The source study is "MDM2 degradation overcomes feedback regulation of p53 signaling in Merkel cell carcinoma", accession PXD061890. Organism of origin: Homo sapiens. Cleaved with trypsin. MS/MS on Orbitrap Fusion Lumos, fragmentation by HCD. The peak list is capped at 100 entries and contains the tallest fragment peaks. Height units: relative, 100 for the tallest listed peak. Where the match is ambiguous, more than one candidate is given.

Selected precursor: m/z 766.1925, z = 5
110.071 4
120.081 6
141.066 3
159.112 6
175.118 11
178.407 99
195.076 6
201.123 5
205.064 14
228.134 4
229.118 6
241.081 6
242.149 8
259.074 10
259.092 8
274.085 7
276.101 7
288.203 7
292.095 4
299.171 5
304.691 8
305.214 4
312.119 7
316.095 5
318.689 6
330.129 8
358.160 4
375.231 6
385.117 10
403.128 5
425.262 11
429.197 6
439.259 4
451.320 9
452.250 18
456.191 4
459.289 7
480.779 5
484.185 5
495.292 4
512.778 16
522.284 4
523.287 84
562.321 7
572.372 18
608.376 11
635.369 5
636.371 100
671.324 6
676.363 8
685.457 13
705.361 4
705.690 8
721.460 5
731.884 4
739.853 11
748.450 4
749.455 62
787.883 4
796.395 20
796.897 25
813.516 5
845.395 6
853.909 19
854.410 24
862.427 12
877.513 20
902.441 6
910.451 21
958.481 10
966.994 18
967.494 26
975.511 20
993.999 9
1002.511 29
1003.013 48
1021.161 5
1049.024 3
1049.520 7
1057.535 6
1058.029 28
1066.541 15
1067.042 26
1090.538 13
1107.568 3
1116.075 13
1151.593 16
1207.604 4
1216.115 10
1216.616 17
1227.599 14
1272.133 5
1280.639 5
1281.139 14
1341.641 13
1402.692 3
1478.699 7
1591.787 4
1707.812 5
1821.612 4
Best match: [+304.2071]-M[+15.9949]ALIQM[+15.9949]GSVEEAVQALIDLHNHDLGENHHLR
Estimated confidence: high, 99%
Runners-up: none
Mods: a TMTpro tag on the N-terminus, oxidation on M1 and oxidation on M6
Mass error: +1.2 ppm
Matched intensity: 79%
Order not fixed by the main ion series: M6-V9, G25-E26
Annotated peaks: 175.12 (y1+); 288.20 (y2+); 425.26 (y3+); 562.32 (y4+); 676.36 (y5+); 862.43 (y7+); 975.51 (y8+); 1090.54 (y9+); 1227.60 (y10+); 1341.64 (y11+); 671.32 (y11++); 1478.70 (y12+); 739.85 (y12++); 1591.79 (y13+); 796.40 (y13++); 853.91 (y14++); 910.45 (y15++); 966.99 (y16++); 1002.51 (y17++); 1066.54 (y18++); 1116.08 (y19++); 1151.59 (y20++); 1216.12 (y21++); 1280.64 (y22++); 452.25 (b1+); 523.29 (b2+); 636.37 (b3+); 749.46 (b4+); 877.51 (b5+); 845.40 (y7-NH3+); 958.48 (y8-NH3+); 787.88 (y13-NH3++); 994.00 (y17-NH3++); 1057.54 (y18-H2O++); 1058.03 (y18-NH3++); 1107.57 (y19-NH3++); 1207.60 (y21-NH3++); 1272.13 (y22-NH3++); 459.29 (b2-CH4SO+); 572.37 (b3-CH4SO+); 685.46 (b4-CH4SO+); 813.52 (b5-CH4SO+); 495.29 (a2+); 608.38 (a3+); 721.46 (a4+); 201.12 (int VE-CO); 205.06 (int M[+15.9949]G); 228.13 (int VQ); 229.12 (int VE); 241.08 (int EE-H2O); 242.15 (int IQ); 259.09 (int EE); 274.09 (int M[+15.9949]GS-H2O); 276.10 (int QM[+15.9949]); 292.10 (int M[+15.9949]GS); 299.17 (int AVQ); 312.12 (int EEA-H2O); 330.13 (int EEA); 358.16 (int VEE); 429.20 (int VEEA); 110.07 (Imm-H); 305.21 (tag ion); 796.90 (y13++ 13C); 854.41 (y14++ 13C); 967.49 (y16++ 13C); 1003.01 (y17++ 13C); 1067.04 (y18++ 13C); 1216.62 (y21++ 13C); 1281.14 (y22++ 13C)